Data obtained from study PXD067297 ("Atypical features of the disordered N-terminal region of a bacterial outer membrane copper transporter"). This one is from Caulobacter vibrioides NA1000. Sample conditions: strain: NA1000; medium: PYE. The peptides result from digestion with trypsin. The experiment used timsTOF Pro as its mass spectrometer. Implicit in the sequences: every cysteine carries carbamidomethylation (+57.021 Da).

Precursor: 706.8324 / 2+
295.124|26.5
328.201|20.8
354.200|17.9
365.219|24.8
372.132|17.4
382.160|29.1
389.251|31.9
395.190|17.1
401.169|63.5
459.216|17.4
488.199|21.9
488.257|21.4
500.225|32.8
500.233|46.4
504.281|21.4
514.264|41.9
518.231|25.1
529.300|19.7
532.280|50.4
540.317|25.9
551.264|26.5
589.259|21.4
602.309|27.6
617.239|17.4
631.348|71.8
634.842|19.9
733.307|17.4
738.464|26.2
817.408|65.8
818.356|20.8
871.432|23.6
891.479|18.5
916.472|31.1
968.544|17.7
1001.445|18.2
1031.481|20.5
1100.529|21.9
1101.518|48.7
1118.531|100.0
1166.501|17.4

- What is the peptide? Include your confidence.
  VFGLDVADVDSFE (99%)

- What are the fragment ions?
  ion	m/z
y2	295.124
y3	382.160
a5	504.281
b5-H2O	514.264
b5	532.280
b6	631.348
b8	817.408
b9	916.472
b11-H2O	1100.529
b11	1118.531
y11	1166.501

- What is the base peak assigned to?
  m/z 1118.531 represents b11, namely the first 11 residues (VFGLDVADVDS), charge 1+.

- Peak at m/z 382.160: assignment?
  Identity of m/z 382.160: y3 - the last 3 residues (SFE), charge 1+.

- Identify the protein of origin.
  tRNA-dihydrouridine(20/20a) synthase (dusA, A0A0H3C7X0), residues 250 to 262.

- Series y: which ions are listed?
  y2, y3 and y11.